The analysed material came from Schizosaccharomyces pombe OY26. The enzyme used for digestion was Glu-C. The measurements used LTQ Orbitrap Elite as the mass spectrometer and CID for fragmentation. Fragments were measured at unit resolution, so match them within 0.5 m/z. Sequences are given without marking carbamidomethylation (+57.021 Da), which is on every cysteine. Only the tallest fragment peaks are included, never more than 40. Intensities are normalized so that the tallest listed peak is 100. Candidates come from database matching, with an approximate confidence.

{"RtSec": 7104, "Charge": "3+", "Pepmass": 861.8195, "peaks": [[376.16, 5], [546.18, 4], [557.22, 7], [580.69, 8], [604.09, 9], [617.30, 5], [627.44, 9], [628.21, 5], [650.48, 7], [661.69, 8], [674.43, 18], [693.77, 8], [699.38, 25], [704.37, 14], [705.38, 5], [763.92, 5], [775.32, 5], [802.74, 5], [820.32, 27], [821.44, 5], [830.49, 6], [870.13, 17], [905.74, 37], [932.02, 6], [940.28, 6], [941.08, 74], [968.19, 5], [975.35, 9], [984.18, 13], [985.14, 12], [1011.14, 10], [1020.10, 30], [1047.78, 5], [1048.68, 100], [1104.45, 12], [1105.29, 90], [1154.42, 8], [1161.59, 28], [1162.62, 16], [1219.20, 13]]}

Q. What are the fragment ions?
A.
376.16 y_3+ +LDE
546.18 y_5+ +GL
617.30 y_6+ +A
704.37 y_7+ +S
775.32 y_8+ +A
1154.42 y_23++
830.49 b_7+
661.69 b_12++
820.32 b_15++ +FGL
604.09 b_17+++ +VA
627.44 b_18+++ +A
984.18 b_19++ +S
699.38 b_21+++ +AG
1104.45 b_22++ +L
1161.59 b_23++ +L
975.35 b_19-H2O++
674.43 a_6+ or b_20-H2O+++
705.38 y_7+ 13C

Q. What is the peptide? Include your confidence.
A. YLSKPLKPSPPIFGLVAASAGLLDE
Probability correct: 99%

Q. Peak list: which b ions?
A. b7, b12, b15, b17, b18, b19, b21, b22 and b23.